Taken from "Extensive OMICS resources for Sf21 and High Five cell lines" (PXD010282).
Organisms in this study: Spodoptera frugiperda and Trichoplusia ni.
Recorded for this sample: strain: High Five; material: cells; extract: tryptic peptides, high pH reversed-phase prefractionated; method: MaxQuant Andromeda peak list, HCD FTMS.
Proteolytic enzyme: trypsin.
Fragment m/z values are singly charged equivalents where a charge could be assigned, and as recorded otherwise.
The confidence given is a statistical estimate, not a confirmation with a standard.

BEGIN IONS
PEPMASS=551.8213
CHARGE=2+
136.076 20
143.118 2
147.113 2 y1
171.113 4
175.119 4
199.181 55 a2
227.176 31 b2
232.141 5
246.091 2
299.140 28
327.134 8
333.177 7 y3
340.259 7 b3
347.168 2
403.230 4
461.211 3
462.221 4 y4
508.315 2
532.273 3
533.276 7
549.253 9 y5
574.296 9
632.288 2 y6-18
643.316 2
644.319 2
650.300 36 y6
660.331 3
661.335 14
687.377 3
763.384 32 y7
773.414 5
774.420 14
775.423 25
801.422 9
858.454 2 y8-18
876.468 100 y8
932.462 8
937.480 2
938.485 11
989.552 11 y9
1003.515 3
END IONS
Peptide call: ILLITSEGEK [0.50]; else IILITSEGEK [0.50]